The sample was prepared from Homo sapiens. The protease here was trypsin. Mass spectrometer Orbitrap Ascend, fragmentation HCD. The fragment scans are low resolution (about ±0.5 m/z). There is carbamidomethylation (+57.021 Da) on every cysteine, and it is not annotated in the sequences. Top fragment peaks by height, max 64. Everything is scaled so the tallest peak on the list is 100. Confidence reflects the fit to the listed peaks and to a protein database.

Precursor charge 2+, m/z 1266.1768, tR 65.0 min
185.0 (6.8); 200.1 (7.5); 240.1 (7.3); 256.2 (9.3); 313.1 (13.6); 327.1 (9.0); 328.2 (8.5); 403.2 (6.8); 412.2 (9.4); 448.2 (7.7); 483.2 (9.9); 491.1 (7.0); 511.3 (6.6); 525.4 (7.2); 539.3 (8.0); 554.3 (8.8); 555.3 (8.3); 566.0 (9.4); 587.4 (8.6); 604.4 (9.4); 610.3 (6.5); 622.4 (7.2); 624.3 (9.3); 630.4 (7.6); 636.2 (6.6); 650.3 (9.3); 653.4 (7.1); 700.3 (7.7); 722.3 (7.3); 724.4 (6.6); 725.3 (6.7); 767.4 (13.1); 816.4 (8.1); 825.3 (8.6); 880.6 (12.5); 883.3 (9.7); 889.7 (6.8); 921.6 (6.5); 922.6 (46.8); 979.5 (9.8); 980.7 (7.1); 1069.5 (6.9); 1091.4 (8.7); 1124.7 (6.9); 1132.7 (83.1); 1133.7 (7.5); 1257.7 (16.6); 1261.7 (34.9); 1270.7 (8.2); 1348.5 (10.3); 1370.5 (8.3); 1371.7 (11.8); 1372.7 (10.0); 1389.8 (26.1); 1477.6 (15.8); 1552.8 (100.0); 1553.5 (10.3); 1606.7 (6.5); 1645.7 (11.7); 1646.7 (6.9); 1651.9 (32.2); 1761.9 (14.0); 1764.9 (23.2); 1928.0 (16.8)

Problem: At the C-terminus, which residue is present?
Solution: The residue is arginine (R).

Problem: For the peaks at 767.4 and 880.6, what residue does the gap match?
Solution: A gap of 113.2 fits leucine or isoleucine (L/I), residue mass 113.1.

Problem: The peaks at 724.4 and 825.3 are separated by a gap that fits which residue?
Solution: The two peaks differ by 100.9; this matches threonine (T), residue mass 101.0.

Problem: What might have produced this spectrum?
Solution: LAQQYYLVYQEPIPTAQLVQR[+10.0083]
Match confidence: very high, 99%
Could also be: none close

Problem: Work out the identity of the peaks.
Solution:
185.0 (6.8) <none>; 200.1 (7.5) <none>; 240.1 (7.3) <none>; 256.2 (9.3) <none>; 313.1 (13.6) <y(2) or b(3)>; 327.1 (9.0) <none>; 328.2 (8.5) <none>; 403.2 (6.8) <none>; 412.2 (9.4) <y(3)>; 448.2 (7.7) <none>; 483.2 (9.9) <none>; 491.1 (7.0) <none>; 511.3 (6.6) <none>; 525.4 (7.2) <y(4)>; 539.3 (8.0) <none>; 554.3 (8.8) <none>; 555.3 (8.3) <none>; 566.0 (9.4) <none>; 587.4 (8.6) <b(5)-NH3>; 604.4 (9.4) <b(5)>; 610.3 (6.5) <none>; 622.4 (7.2) <y(11)-H2O^2+>; 624.3 (9.3) <none>; 630.4 (7.6) <none>; 636.2 (6.6) <none>; 650.3 (9.3) <none>; 653.4 (7.1) <y(5)>; 700.3 (7.7) <none>; 722.3 (7.3) <none>; 724.4 (6.6) <y(6)>; 725.3 (6.7) <none>; 767.4 (13.1) <b(6)>; 816.4 (8.1) <none>; 825.3 (8.6) <y(7)>; 880.6 (12.5) <b(7)>; 883.3 (9.7) <y(15)^2+>; 889.7 (6.8) <none>; 921.6 (6.5) <none>; 922.6 (46.8) <y(8)>; 979.5 (9.8) <b(8)>; 980.7 (7.1) <b(8) 13C>; 1069.5 (6.9) <none>; 1091.4 (8.7) <none>; 1124.7 (6.9) <b(9)-H2O>; 1132.7 (83.1) <y(10)>; 1133.7 (7.5) <y(10) 13C>; 1257.7 (16.6) <none>; 1261.7 (34.9) <y(11)>; 1270.7 (8.2) <b(10)>; 1348.5 (10.3) <none>; 1370.5 (8.3) <none>; 1371.7 (11.8) <a(11) or y(12)-H2O>; 1372.7 (10.0) <none>; 1389.8 (26.1) <y(12)>; 1477.6 (15.8) <none>; 1552.8 (100.0) <y(13)>; 1553.5 (10.3) <none>; 1606.7 (6.5) <none>; 1645.7 (11.7) <none>; 1646.7 (6.9) <none>; 1651.9 (32.2) <y(14)>; 1761.9 (14.0) <none>; 1764.9 (23.2) <y(15)>; 1928.0 (16.8) <y(16)>

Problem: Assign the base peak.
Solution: m/z 1552.8 is due to y(13), that is, the last 13 residues (YQEPIPTAQLVQR), charge 1+.

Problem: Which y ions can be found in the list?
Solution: y3, y4, y5, y6, y7, y8, y10, y11, y12, y13, y14, y15 and y16.

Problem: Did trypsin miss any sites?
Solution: None.

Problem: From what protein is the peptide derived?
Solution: Proteasome subunit alpha type-2 (PSMA2, P25787), residues 93 to 113.